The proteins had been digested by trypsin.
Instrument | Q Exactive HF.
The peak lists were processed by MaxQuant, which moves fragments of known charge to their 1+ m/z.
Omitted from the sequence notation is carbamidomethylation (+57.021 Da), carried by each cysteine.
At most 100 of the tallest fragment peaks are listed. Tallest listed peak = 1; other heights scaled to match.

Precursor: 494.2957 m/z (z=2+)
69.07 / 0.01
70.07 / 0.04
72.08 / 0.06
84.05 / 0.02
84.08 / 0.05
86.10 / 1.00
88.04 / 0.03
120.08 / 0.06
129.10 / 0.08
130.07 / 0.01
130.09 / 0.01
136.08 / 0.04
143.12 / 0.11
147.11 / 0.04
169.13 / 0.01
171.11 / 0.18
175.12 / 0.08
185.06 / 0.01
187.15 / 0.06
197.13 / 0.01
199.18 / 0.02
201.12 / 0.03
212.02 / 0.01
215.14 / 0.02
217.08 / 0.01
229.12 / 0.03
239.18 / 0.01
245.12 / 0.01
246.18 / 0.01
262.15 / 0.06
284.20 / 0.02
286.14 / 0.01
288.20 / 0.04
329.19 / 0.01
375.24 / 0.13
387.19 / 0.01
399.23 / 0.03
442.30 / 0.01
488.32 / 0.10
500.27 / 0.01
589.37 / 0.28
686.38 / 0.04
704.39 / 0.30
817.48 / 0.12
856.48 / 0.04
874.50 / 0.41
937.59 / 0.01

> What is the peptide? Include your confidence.
IGLDTIISR (near certain)

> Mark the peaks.
86.10 Imm-L/I, 88.04 Imm-D, 143.12 a2, 171.11 b2, 175.12 y1, 187.15 internal TI-CO, 197.13 internal TI-H2O, 201.12 internal IS, 215.14 internal TI, 217.08 internal DT, 229.12 internal LD, 245.12 y2-NH3, 262.15 y2, 284.20 b3, 286.14 internal GLD, 375.24 y3, 387.19 internal GLDT, 399.23 b4, 488.32 y4, 500.27 b5, 589.37 y5, 686.38 y6-H2O, 704.39 y6, 817.48 y7, 856.48 y8-H2O, 874.50 y8